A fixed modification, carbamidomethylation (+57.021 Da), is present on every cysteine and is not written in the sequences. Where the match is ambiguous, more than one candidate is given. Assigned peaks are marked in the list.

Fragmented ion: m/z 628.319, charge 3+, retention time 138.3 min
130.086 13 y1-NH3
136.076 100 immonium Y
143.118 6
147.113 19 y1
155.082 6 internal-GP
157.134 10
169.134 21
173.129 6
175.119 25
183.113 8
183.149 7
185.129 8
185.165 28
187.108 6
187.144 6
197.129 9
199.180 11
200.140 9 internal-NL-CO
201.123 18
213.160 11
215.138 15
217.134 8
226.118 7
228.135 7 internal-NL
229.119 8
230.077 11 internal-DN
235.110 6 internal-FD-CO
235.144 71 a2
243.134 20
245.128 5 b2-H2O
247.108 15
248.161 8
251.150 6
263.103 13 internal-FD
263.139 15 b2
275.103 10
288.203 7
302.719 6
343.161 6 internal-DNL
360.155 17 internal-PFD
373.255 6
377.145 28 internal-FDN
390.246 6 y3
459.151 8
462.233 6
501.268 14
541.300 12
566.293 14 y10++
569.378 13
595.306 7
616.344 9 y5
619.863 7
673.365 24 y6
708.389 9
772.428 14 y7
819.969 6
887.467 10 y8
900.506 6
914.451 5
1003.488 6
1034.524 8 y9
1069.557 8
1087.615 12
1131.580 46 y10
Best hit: YVFDNLPFDVGPESRK
Match confidence: confident
Elemental formula: C87H127N21O26
Calculated mass: 1881.9261 Da
Cleavages seen: 9 of 15
Source protein: Acyltransferase 3 domain-containing protein (CELE_ZK899.2, Q23660)
Observed mass: 1881.935 Da

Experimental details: The study covers Caenorhabditis elegans and Homo sapiens. The sample was digested using trypsin. The spectra come from Q Exactive HF, and fragmentation was by HCD.